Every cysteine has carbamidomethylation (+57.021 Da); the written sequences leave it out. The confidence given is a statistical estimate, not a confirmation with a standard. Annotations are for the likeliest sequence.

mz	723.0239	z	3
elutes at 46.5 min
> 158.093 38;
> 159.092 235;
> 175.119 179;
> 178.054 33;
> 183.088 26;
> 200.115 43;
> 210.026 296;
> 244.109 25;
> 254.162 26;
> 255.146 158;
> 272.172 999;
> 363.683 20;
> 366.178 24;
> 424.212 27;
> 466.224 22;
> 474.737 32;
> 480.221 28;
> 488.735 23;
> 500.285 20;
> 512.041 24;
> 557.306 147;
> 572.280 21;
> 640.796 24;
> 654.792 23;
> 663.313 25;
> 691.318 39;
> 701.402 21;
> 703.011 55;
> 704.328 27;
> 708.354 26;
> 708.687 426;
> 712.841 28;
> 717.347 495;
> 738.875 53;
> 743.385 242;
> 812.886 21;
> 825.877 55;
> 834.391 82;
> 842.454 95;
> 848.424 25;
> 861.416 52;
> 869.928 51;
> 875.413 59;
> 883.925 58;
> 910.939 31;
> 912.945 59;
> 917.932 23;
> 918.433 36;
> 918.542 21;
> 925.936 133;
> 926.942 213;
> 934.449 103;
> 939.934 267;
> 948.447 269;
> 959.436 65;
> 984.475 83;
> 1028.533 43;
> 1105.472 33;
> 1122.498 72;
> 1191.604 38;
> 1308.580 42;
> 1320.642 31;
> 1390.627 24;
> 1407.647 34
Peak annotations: y1 at 175.119 | y2 at 272.172 | y4 at 500.285 | y5 at 557.306 | y6 at 743.385 | y7 at 842.454 | y8 at 1028.533 | y9 at 1191.604 | y10 at 1320.642 | y11++ at 738.875 | y14++ at 910.939 | y15++ at 984.475 | b1 at 200.115 | b5 at 691.318 | b6++ at 424.212 | b7++ at 488.735 | b9++ at 663.313 | b10++ at 712.841 | b12++ at 834.391 | b13++ at 883.925 | b14++ at 948.447 | y1-NH3 at 158.093 | y2-H2O at 254.162 | y2-NH3 at 255.146 | y6-NH3++ at 363.683 | b7-NH3 at 959.436 | b7-NH3++ at 480.221 | b8-NH3 at 1122.498 | b9-NH3 at 1308.580 | b9-NH3++ at 654.792 | b10-NH3 at 1407.647 | b10-NH3++ at 704.328 | b12-NH3++ at 825.877 | b13-NH3++ at 875.413 | b14-NH3++ at 939.934 | prec-NH3+++ at 717.347 | int WG at 244.109 | immonium W at 159.092
Peptide: (carb)-RFTNEREYWVWGVEPR (fairly high, 85%)
Molecular formula: C99H139N29O27
Bond coverage: 13 of 15
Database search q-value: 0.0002
From protein: Putative Iron(III) dicitrate transport protein FecA (NITINOP_1884, A0A0S4KUJ1)
Residues: 385-400
Neutral mass: 2166.050 Da
Order not fixed by the main ion series: T3-E5

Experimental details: In terms of species, the sample is from Candidatus Nitrospira inopinata. Cells lysed in urea/thiourea, reduced with DTT, alkylated with iodoacetamide, trypsin digested, desalted on C18 ZipTips; nanoLC-MS on Q Exactive HF, Orbitrap MS 350-1550 m/z at 120,000 resolution. Enzyme used for proteolysis: trypsin. Measured on Q Exactive HF (HCD).